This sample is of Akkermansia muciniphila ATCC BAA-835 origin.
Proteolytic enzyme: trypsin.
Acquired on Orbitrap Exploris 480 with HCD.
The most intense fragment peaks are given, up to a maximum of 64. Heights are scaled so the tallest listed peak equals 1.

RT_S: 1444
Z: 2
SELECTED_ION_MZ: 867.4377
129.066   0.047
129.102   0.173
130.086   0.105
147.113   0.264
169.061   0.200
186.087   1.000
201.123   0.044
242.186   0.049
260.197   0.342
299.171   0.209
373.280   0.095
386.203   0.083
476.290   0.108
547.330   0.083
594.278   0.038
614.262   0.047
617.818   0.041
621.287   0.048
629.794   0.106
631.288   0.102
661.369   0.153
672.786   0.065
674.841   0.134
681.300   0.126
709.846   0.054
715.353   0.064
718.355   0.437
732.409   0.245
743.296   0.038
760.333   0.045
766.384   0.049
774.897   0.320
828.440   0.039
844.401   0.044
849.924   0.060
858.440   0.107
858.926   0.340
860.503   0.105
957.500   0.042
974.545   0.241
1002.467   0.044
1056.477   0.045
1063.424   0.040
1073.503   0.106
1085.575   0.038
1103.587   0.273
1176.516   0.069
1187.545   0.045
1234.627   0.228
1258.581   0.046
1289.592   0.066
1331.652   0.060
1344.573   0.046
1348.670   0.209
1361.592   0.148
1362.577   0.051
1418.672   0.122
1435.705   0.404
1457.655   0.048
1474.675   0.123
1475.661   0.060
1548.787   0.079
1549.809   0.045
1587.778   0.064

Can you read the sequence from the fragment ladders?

The neutral mass of the precursor (m/z 867.4377, 2+) is 1732.861 Da.

y ladder as read from the C-terminus, with water plus a proton (19.018) as the base:
y1 147.113: +128.095 = K
y2 260.197: +113.084 = L/I
y3 373.280: +113.083 = L/I
y4 476.290: +103.010 = C
y5 547.330: +71.040 = A
y6 661.369: +114.039 = N
y7 732.409: +71.040 = A
y8 860.503: +128.094 = K
y9 974.545: +114.042 = N
y10 1103.587: +129.042 = E
y11 1234.627: +131.040 = M
y12 1348.670: +114.043 = N
y13 1435.705: +87.035 = S
y14 1548.787: +113.082 = L/I
Gap from the last y ion to MH+: 185.08 = a gap (could be A + N, or G + Q, in either order)

The b series is read from the N-terminus and starts from a proton (1.007):
b2 186.087: +185.080 = a gap (could be A + N, or G + Q, in either order)
b3 299.171: +113.084 = L/I
b4 386.203: +87.032 = S
b6 631.288: +245.085 = a gap (could be M + N, in either order)
b7 760.333: +129.045 = E
b9 1002.467: +242.134 = a gap (could be E + L/I, or K + N, in either order)
b10 1073.503: +71.036 = A
b11 1187.545: +114.042 = N
b12 1258.581: +71.036 = A
b13 1361.592: +103.011 = C
b14 1474.675: +113.083 = L/I
MH+ less water exceeds the last b ion by 241.18, corresponding to a gap (could be K + L/I, in either order)

These steps get as far as (185.080 Da)LSNMENKANACLLK, leaving the gaps open. I and L are not distinguished.

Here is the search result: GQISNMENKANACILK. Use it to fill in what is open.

GQ weighs 185.080, for the gap of 185.080.
Calculated mass 1732.860 Da; observed 1732.861 Da.

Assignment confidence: very high
Fragment ions: 129.102: y1-H2O | 130.086: y1-NH3 | 147.113: y1 | 169.061: b2-NH3 | 186.087: b2 | 201.123: int. IS | 242.186: y2-H2O | 260.197: y2 | 299.171: b3 | 373.280: y3 | 386.203: b4 | 476.290: y4 | 547.330: y5 | 594.278: b11 2+ | 614.262: b6-NH3 | 617.818: y11 2+ | 621.287: b12-NH3 2+ | 629.794: b12 2+ | 631.288: b6 | 661.369: y6 | 672.786: b13-NH3 2+ | 674.841: y12 2+ | 681.300: b13 2+ | 709.846: y13-NH3 2+ | 718.355: y13 2+ | 732.409: y7 | 743.296: b7-NH3 | 760.333: b7 | 766.384: y14-NH3 2+ | 774.897: y14 2+ | 858.926: prec-NH3 2+ | 860.503: y8 | 974.545: y9 | 1002.467: b9 | 1056.477: b10-NH3 | 1073.503: b10 | 1085.575: y10-H2O | 1103.587: y10 | 1187.545: b11 | 1234.627: y11 | 1258.581: b12 | 1331.652: y12-NH3 | 1344.573: b13-NH3 | 1348.670: y12 | 1361.592: b13 | 1418.672: y13-NH3 | 1435.705: y13 | 1457.655: b14-NH3 | 1474.675: b14 | 1548.787: y14